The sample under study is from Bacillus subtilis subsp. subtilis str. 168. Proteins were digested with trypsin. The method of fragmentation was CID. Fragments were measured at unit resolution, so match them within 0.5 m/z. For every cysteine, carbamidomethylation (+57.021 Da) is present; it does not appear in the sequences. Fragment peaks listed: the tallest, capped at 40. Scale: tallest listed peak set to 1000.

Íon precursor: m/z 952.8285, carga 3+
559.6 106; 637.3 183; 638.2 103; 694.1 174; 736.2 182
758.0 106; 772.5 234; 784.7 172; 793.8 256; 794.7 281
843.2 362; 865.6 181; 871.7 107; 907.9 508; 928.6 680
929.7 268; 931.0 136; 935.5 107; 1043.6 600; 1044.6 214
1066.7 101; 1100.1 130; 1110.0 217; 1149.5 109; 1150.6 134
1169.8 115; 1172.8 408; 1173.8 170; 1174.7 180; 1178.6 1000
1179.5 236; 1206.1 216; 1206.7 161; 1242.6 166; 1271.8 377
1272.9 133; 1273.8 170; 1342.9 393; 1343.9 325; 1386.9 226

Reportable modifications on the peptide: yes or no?
No, there is none to report.

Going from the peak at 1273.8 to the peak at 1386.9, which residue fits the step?
With a residue mass of 113.1, leucine or isoleucine (L/I) matches the gap of 113.1.

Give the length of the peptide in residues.
Peptide length = 26 residues.

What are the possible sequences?
MNQKHSSDFVVIKAVEDGVNVIGLTR (prob. 99%)

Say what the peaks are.
559.6: y5, 772.5: y7, 871.7: y8, 1043.6: y10, 1172.8: y11, 1271.8: y12, 1342.9: y13, 736.2: y14++, 1110.0: y21++, 1178.6: y22++, 1242.6: y23++, 1174.7: b10, 1273.8: b11, 1386.9: b12, 694.1: b12++, 758.0: b13++, 793.8: b14++, 843.2: b15++, 907.9: b16++, 1100.1: b20++, 1149.5: b21++, 1206.1: b22++, 784.7: b14-H2O++, 928.6: y9 or b8, 1044.6: y10 isotope, 1173.8: y11 isotope, 1272.9: y12 isotope, 1343.9: y13 isotope